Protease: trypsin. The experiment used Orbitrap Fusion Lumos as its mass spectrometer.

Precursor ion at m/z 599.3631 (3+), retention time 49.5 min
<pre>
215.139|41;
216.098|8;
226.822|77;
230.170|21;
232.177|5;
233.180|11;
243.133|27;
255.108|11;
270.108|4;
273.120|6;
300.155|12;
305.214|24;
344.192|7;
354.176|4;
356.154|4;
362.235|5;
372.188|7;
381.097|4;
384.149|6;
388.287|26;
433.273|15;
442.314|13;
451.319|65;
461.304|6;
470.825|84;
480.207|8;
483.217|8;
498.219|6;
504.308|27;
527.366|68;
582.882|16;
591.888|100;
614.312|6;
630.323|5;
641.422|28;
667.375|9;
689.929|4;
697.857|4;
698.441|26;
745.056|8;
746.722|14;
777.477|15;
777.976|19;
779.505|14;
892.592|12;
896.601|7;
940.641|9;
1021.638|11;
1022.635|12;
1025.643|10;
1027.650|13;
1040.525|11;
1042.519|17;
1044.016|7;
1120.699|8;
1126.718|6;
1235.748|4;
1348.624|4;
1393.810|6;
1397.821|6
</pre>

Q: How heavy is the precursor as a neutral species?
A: 1795.067 Da, where the mass equals 3 times (m/z − 1.00728).

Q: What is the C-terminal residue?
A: K = lysine.

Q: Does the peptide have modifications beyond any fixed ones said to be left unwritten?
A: Yes, the following: a TMTpro tag on K10 and a TMTpro tag on K11.

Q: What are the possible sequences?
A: LEGTNVELGK[+304.2071]K[+304.2071] [near certain]

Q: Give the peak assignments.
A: y1 at 451.319 | y2 2+ at 442.314 | y3 at 940.641 | y3 2+ at 470.825 | y4 2+ at 527.366 | y5 2+ at 591.888 | y6 2+ at 641.422 | y7 2+ at 698.441 | y9 2+ at 777.477 | b2 at 243.133 | b3 at 300.155 | b6 at 614.312 | y5-H2O 2+ at 582.882 | y7-NH3 2+ at 689.929 | b5-NH3 at 498.219 | a2 at 215.139 | int TN at 216.098 | int GTN-H2O at 255.108 | int GTN at 273.120 | int GTNV at 372.188 | whole tag at 305.214 | y9 2+ isotope at 777.976

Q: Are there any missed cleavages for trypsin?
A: 1 found, after K10.